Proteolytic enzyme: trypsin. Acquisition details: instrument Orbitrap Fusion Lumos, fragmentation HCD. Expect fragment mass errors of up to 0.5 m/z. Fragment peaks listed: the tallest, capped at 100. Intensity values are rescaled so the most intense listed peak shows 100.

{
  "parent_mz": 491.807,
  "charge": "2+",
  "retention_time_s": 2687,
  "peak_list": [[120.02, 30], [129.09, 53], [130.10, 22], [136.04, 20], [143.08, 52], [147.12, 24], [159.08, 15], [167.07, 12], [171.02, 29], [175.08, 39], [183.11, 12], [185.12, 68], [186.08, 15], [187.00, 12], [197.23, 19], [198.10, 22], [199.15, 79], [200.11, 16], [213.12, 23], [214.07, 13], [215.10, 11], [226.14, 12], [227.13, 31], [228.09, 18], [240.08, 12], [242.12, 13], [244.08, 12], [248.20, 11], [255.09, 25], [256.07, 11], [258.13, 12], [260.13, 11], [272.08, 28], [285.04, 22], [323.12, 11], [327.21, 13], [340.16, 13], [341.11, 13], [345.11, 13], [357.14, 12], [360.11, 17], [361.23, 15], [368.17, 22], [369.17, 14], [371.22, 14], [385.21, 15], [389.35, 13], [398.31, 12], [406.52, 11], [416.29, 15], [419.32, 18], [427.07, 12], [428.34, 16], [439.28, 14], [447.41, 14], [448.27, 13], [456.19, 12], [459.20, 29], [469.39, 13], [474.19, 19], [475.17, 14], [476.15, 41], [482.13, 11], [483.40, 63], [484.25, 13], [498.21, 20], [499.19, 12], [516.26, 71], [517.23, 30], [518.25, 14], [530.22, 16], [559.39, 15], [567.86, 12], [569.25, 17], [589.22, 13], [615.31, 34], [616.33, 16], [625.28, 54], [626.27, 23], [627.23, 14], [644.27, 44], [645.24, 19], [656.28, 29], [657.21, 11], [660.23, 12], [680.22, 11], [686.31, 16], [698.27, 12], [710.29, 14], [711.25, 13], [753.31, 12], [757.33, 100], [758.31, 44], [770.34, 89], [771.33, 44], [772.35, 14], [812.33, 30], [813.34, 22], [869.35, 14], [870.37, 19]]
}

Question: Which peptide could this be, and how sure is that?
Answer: IVNSALLPR
Confidence: almost certain, 99%

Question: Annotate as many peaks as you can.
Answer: 175.08 y1; 185.12 a2; 213.12 b2; 272.08 y2; 327.21 b3; 385.21 y3; 498.21 y4; 569.25 y5; 656.28 y6; 657.21 y6 M+1; 770.34 y7; 771.33 y7 M+1; 869.35 y8

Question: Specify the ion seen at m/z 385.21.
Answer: You are looking at y3 at m/z 385.21, which corresponds to the last 3 residues (LPR), charge 1+.

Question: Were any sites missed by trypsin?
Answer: None present.

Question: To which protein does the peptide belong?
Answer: C-type lectin domain-containing protein (A0A913Y3K9), residues 362 to 370; it is shared, with other genes numbering 3.